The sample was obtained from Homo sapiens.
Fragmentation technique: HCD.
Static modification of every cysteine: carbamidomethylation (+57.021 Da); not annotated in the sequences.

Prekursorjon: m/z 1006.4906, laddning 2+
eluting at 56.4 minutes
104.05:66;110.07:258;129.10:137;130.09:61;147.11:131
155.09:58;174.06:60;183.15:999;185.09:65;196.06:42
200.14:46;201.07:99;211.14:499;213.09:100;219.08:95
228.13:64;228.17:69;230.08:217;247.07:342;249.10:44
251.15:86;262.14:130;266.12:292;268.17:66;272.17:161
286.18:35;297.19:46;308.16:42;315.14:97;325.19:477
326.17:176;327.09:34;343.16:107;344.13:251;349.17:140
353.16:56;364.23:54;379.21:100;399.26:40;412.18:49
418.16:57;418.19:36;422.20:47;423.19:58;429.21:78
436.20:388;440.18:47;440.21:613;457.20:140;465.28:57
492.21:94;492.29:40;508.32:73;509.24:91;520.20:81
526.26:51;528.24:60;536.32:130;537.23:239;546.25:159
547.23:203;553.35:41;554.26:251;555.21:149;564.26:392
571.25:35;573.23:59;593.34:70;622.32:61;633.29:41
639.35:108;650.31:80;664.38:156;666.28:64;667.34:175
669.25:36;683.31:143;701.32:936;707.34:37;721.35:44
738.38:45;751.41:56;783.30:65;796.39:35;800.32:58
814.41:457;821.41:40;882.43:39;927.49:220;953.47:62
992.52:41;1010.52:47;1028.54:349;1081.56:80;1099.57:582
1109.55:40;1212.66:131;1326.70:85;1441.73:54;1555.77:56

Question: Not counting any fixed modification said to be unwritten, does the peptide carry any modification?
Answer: No modifications to list.

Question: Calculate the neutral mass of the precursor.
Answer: The expression (m/z − 1.00728) × 2 evaluates to 2010.967 Da.

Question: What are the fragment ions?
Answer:
147.11: y_1+
262.14: y_2+
349.17: y_3+
436.20: y_4+
564.26: y_5+
701.32: y_6+
814.41: y_7+
927.49: y_8+
1028.54: y_9+
1099.57: y_10+
1212.66: y_11+
1326.70: y_12+
1441.73: y_13+
1555.77: y_14+
247.07: b_2+
344.13: b_3+
571.25: b_5+
800.32: b_7+
129.10: y_1-H2O+
130.09: y_1-NH3+
418.19: y_4-H2O+
546.25: y_5-H2O+
547.23: y_5-NH3+
683.31: y_6-H2O+
796.39: y_7-H2O+
1010.52: y_9-H2O+
1081.56: y_10-H2O+
783.30: b_7-NH3+
219.08: a_2+
183.15: internal-PL-CO
185.09: internal-DP-CO
200.14: internal-LN-CO
211.14: internal-PL
213.09: internal-DP
228.13: internal-LN
230.08: internal-ND
251.15: internal-LH
266.12: internal-HQ
268.17: internal-IAT-H2O
286.18: internal-IAT
325.19: internal-PLN
326.17: internal-DPL
343.16: internal-LND
353.16: internal-HQS
364.23: internal-LLH
379.21: internal-LHQ
399.26: internal-IATL
418.16: internal-QSSD
440.21: internal-DPLN
457.20: internal-LNDN
465.28: internal-TLLH
492.29: internal-LLHQ
554.26: internal-PLNDN
667.34: internal-PLNDNI
104.05: imm. M
110.07: imm. H

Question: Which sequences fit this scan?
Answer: MDPLNDNIATLLHQSSDK
Certainty: near certain, 99%

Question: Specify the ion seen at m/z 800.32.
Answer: The m/z 800.32 peak is b_7+, meaning the first 7 residues (MDPLNDN), charge 1+.

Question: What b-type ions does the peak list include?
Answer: b2, b3, b5 and b7.